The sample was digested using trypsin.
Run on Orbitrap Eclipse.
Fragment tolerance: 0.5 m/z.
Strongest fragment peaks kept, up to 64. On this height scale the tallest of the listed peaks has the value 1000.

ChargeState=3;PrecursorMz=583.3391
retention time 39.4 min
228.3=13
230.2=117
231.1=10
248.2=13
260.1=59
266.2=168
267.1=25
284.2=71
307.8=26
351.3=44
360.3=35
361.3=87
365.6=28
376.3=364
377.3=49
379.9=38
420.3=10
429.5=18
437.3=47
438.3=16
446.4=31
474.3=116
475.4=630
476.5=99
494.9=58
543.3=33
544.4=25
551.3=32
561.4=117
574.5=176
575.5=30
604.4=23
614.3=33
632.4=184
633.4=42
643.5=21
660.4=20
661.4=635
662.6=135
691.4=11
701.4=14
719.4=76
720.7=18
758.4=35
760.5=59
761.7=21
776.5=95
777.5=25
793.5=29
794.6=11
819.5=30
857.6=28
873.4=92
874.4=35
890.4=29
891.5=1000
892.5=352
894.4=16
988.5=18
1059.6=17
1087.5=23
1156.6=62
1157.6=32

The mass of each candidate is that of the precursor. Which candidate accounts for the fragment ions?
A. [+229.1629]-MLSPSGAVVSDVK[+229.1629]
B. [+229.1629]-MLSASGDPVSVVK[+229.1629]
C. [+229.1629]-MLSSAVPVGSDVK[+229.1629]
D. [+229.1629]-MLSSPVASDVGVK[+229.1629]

Choose B, [+229.1629]-MLSASGDPVSVVK[+229.1629]. Totals of matched b and y ions: 8 for A, 16 for B, 6 for C and 6 for D.

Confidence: 99%
Marked peaks:
mz,ion
361.3,b1
376.3,y1
377.3,y1 13C
379.9,b6-H2O²⁺
437.3,b7-H2O²⁺
474.3,b2
475.4,y2
476.5,y2 13C
494.9,b8²⁺
543.3,b3-H2O
561.4,b3
574.5,y3
575.5,y3 13C
604.4,a4
614.3,b4-H2O
632.4,b4
633.4,b4 13C
643.5,y4-H2O
661.4,y4
662.6,y4 13C
719.4,b5
758.4,b6-H2O
760.5,y5
776.5,b6
777.5,b6 13C
857.6,y6
873.4,b7-H2O
874.4,b7-H2O 13C
891.5,b7
892.5,b7 13C
1087.5,b9
1156.6,b10-H2O
1157.6,b10-H2O 13C